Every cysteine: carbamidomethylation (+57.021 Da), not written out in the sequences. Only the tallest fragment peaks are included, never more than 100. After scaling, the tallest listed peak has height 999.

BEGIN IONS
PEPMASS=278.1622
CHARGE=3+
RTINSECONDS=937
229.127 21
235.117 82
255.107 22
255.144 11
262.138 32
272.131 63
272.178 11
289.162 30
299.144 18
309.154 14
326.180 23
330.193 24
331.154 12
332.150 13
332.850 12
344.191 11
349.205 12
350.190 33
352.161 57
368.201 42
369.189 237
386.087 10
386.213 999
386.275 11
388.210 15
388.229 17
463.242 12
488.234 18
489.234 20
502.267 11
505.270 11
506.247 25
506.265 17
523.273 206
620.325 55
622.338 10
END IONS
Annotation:
* 289.162 = y2
* 386.213 = y3
* 523.273 = y4
* 262.138 = y4(2+)
* 620.325 = y5
* 272.131 = y2-17
* 368.201 = y3-18
* 369.189 = y3-17
* 506.247 = y4-17
* 235.117 = internal PH
Rank 1: VLPHPNR
Est. probability: 98%
Modified residues: none | Calculated monoisotopic mass: 831.4715 Da | Intensity explained: 80% | Bond coverage: 4 of 6 | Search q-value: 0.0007 | From protein: Y-box-binding protein 3 (YBX3, P16989) | Measured neutral mass: 831.465 Da | Order not fixed by the main ion series: V1-L2, N6-R7

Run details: Organism of origin: Homo sapiens. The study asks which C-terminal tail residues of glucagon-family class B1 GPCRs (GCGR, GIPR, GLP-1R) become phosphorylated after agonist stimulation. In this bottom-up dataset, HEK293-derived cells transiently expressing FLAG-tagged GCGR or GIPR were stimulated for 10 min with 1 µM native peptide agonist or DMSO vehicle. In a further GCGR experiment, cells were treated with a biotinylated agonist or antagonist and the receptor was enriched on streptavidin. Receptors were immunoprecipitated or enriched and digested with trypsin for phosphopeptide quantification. Conditions of this sample: strain: FreeStyle 293-F; material: cells; treatment: biotinylated GCGR antagonist; dose: 1 µM; time: 10 min. The enzyme used for digestion was trypsin.